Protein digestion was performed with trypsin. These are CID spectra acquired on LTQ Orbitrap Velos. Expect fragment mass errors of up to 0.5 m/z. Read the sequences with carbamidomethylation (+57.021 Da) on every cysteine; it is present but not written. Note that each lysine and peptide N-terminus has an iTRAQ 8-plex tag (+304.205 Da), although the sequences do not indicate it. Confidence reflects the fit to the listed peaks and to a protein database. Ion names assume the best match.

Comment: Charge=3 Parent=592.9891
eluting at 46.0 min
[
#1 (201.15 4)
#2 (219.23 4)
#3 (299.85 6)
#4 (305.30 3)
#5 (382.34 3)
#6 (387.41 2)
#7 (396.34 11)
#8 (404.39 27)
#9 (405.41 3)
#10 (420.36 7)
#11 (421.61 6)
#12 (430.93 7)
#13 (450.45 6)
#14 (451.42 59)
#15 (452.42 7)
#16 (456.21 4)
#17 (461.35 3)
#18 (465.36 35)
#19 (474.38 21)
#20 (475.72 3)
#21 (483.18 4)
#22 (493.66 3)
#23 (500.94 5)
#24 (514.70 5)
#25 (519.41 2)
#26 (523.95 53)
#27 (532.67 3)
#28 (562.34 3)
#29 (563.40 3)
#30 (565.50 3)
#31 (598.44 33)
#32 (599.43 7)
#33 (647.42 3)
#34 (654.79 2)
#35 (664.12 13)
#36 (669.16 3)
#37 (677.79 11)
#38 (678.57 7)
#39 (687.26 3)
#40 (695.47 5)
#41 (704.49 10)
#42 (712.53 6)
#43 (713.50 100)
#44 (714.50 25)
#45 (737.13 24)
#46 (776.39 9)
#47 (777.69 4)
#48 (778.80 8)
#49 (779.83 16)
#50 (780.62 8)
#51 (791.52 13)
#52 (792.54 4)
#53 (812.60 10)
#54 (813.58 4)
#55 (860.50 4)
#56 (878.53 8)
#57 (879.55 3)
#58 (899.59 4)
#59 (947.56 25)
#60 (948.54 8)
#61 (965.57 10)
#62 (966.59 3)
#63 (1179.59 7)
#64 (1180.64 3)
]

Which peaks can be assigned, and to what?
y2++ = 299.85; b6++ = 396.34; b1 = 404.39; b1 isotope = 405.41; y5++ = 450.45; y1 = 451.42; y1 isotope = 452.42; b2 = 461.35; b8-H2O++ = 474.38; b9-H2O++ = 523.95; a3 = 562.34; y2 = 598.44; y2 isotope = 599.43; b4 = 647.42; b11++ = 664.12; y3-H2O = 695.47; b5 = 704.49; y3 = 713.50; y3 isotope = 714.50; b6 = 791.52; b6 isotope = 792.54; y4 = 812.60; y4 isotope = 813.58; b7-H2O = 860.50; b7 = 878.53; b7 isotope = 879.55; y5 = 899.59; b8-H2O = 947.56; b8-H2O isotope = 948.54; b8 = 965.57; b8 isotope = 966.59; b10 = 1179.59; b10 isotope = 1180.64

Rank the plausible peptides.
VGEGGSSSVDFK [99%]